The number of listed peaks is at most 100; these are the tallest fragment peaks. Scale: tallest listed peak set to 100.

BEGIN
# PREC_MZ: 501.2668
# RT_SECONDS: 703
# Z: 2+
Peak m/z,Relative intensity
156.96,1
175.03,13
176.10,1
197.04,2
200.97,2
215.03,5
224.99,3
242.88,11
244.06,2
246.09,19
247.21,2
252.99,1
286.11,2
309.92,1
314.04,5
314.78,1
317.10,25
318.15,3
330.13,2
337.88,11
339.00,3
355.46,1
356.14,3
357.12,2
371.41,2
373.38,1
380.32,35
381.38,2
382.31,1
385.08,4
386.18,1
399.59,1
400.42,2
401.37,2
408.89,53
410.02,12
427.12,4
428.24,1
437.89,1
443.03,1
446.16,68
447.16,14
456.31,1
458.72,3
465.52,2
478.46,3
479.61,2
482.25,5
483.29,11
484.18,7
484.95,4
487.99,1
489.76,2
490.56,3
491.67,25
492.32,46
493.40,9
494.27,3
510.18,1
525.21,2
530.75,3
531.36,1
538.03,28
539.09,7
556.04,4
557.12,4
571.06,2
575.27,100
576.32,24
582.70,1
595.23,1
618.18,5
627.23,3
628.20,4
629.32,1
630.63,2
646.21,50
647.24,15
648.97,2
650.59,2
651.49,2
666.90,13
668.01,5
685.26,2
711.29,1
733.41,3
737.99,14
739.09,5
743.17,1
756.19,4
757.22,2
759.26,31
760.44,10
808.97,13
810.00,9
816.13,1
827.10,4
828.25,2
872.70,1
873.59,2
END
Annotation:
m/z 175.03: y_1+
m/z 246.09: y_2+
m/z 317.10: y_3+
m/z 446.16: y_4+
m/z 575.27: y_5+
m/z 646.21: y_6+
m/z 759.26: y_7+
m/z 380.32: y_7++
m/z 356.14: b_3+
m/z 427.12: b_4+
m/z 628.20: y_6-H2O+
m/z 224.99: b_2-H2O+
m/z 215.03: a_2+
m/z 492.32: prec-H2O++
m/z 447.16: y_4+ M+1
m/z 576.32: y_5+ M+1
m/z 629.32: y_6-H2O+ M+1
m/z 647.24: y_6+ M+1
m/z 760.44: y_7+ M+1
Assignment: EILAEEAAR
Confidence: probable, 90%
Alternatives: EIIAEEAAR [unlikely, 5%]
Leucine and isoleucine cannot be told apart here.
Mods: none
Molecular formula: C42H72N12O16
Theoretical neutral mass: 1000.5189 Da
Error: +0.1 ppm
Intensity explained: 56%
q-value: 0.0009
Order not shown by the fragments: E1-I2

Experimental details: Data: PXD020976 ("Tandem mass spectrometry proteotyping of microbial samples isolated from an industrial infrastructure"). The digest was prepared with trypsin. Acquisition instrument: LTQ Orbitrap. Expect fragment mass errors of up to 0.5 m/z.